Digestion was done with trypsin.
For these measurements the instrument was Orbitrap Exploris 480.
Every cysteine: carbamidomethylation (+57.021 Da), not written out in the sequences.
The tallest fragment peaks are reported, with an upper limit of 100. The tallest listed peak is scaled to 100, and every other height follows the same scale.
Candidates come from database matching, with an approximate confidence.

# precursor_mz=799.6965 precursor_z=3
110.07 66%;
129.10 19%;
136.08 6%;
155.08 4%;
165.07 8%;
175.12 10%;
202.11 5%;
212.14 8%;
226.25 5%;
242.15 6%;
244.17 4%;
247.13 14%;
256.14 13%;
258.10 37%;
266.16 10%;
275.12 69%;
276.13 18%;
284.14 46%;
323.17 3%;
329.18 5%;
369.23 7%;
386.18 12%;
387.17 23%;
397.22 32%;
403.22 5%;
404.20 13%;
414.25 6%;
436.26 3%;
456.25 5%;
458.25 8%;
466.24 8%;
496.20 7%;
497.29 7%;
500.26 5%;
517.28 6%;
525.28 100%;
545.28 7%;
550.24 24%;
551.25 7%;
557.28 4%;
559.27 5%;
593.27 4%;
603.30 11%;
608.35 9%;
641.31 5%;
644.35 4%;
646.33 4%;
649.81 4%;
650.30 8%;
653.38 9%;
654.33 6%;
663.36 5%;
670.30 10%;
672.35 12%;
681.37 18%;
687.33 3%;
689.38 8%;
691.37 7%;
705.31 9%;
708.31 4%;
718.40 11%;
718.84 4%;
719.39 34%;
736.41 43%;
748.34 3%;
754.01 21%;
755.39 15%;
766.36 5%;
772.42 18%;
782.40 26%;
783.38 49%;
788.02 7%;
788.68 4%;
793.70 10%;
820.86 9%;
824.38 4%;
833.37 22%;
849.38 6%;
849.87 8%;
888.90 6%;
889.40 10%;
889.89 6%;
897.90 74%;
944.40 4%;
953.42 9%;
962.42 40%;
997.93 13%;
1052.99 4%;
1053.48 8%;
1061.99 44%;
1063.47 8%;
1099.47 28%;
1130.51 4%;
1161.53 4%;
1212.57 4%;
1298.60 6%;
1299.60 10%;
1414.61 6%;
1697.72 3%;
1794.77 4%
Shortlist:
* HHKAEPGPEDSLHEQCSPWR: high
Modified residues: only the fixed ones
Elemental formula: C102H149N33O33S
Monoisotopic mass: 2396.0716 Da
Precursor error: -1.6 ppm
Explained intensity: 50%
Cleavages seen: 16 of 19
Precursor neutral mass: 2396.068 Da
Residues the ladder does not order: A4-E5, P8-E9, P18-W19
Fragment annotation: 897.90 is y15++, 275.12 is b2+, 110.07 is immonium H, 284.14 is int PW, 1061.99 is y18++, 962.42 is y7+, 1099.47 is y8+, 550.24 is y8++, 833.37 is y6+, 754.01 is y19+++, 247.13 is a2+, 256.14 is int PW-CO, 997.93 is y17++, 603.30 is b5+, 1299.60 is y10+, 793.70 is prec-H2O+++, 266.16 is int HK, 175.12 is y1+, 889.40 is y15-NH3++, 705.31 is y5+, 820.86 is y13++, 953.42 is y16-H2O++, 1053.48 is y18-NH3++, 650.30 is y10++, 466.24 is int HKAE, 458.25 is y3+, 545.28 is y4+, 496.20 is int PGPED, 1298.60 is b12+, 888.90 is y15-H2O++, 1414.61 is y11+, 849.38 is y14++, 641.31 is b12-NH3++, 403.22 is b3+, 329.18 is int KAE, 456.25 is b4-H2O+, 649.81 is b12++, 593.27 is b11++, 1794.77 is y15+, 1130.51 is y19++, 1052.99 is y18-H2O++, 155.08 is int PG, 944.40 is y7-H2O+, 1212.57 is y9+, 1697.72 is y14+